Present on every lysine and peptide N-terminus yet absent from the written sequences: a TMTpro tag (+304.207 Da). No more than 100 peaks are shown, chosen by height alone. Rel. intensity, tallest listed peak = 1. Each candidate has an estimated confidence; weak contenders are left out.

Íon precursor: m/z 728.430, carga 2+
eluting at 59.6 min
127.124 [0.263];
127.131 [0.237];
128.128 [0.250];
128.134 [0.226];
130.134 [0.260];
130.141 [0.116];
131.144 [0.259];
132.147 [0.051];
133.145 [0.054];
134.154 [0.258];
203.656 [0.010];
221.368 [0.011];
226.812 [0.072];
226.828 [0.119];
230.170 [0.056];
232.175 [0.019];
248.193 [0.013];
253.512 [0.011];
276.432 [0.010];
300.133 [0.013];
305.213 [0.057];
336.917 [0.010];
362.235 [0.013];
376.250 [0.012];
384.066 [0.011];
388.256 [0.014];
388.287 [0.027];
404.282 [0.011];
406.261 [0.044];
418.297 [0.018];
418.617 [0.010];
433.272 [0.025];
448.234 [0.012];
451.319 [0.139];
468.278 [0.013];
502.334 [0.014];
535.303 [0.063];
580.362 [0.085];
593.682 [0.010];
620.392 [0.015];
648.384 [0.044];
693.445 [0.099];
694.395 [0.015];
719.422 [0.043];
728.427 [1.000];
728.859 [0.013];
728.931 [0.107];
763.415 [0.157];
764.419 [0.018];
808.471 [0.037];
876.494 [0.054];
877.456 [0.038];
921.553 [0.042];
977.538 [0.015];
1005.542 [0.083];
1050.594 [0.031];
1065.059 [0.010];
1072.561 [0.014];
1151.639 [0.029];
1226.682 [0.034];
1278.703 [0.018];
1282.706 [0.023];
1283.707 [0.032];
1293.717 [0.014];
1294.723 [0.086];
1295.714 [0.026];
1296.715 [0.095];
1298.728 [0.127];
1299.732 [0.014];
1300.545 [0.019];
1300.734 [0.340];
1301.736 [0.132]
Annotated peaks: [(451.32, "y1"), (580.36, "y2"), (693.45, "y3"), (808.47, "y4"), (921.55, "y5"), (1050.59, "y6"), (406.26, "b1"), (535.30, "b2"), (648.38, "b3"), (763.42, "b4"), (876.49, "b5"), (1005.54, "b6"), (620.39, "a3"), (977.54, "a6"), (719.42, "precursor-H2O(2+)"), (728.43, "precursor(2+)"), (305.21, "whole tag"), (127.12, "reporter ion"), (127.13, "reporter ion"), (128.13, "reporter ion"), (128.13, "reporter ion"), (130.13, "reporter ion"), (130.14, "reporter ion"), (131.14, "reporter ion"), (132.15, "reporter ion"), (133.15, "reporter ion"), (134.15, "reporter ion"), (728.93, "precursor(2+) 13C"), (764.42, "b4 13C")]
First choice: TELDIEK
Estimated confidence: near certain, 99%
Calculated mass: 1454.8478 Da; Bonds covered: 6 of 6; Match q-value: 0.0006; Order not shown by the fragments: none

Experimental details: Digestion: trypsin. The instrument was Orbitrap Fusion Lumos.